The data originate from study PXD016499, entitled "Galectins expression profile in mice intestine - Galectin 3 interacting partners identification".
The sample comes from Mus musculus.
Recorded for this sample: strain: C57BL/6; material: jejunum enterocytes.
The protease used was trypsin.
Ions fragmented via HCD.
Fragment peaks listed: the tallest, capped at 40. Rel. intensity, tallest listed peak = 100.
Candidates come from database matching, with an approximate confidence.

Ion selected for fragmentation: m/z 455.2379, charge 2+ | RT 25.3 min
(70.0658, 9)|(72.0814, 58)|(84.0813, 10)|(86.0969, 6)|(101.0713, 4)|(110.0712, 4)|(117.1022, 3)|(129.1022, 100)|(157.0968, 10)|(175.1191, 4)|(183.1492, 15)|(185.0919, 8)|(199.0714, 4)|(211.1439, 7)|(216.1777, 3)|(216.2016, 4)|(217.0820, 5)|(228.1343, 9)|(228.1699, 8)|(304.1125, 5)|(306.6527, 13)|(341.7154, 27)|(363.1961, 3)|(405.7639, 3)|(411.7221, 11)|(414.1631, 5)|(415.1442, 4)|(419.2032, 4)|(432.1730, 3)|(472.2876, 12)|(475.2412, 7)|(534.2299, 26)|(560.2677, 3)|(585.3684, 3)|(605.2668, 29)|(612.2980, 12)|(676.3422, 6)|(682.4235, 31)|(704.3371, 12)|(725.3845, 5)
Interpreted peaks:
| m/z | ion |
|---|---|
| 70.0658 | immonium P |
| 86.0969 | immonium L/I |
| 110.0712 | immonium H |
| 157.0968 | a2 |
| 175.1191 | y1 |
| 185.0919 | b2 |
| 306.6527 | y4^2 |
| 363.1961 | y5^2 |
| 411.7221 | y6^2 |
| 475.2412 | y3 |
| 612.2980 | y4 |
| 725.3845 | y5 |
Rank 1: SPLHNWR
Confidence: firm
Also possible: n/a
Modifications: none; Formula: C41H60N14O10; Bond coverage: 5 of 6; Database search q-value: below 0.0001; Precursor neutral mass: 908.461 Da